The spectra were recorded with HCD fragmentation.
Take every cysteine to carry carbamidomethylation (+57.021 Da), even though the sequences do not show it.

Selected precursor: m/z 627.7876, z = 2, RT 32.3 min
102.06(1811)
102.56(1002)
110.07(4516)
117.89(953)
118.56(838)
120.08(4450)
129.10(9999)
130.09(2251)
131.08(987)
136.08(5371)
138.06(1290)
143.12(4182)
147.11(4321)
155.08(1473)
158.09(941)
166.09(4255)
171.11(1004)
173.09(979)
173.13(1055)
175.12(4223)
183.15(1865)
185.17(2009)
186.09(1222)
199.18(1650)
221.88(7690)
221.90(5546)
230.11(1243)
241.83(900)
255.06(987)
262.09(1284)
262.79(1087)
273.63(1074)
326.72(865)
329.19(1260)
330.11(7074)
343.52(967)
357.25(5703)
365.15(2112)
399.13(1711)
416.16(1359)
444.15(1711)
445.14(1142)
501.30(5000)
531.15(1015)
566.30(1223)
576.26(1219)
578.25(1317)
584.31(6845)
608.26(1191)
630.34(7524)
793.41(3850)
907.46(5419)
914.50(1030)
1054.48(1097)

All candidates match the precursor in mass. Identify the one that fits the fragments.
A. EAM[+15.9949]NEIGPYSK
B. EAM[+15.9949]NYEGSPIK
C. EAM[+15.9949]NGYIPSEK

B; EAM[+15.9949]NYEGSPIK. Matched b and y ion counts: 4 for A, 7 for B and 4 for C.

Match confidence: 99%
Matched peaks: y1 = 147.11, y3 = 357.25, y5 = 501.30, y6 = 630.34, y7 = 793.41, y8 = 907.46, y9 = 1054.48, y1-H2O = 129.10, y1-NH3 = 130.09, b3-H2O = 330.11, b4-H2O = 444.15, b4-NH3 = 445.14, a1 = 102.06, a2 = 173.09, imm. Y = 136.08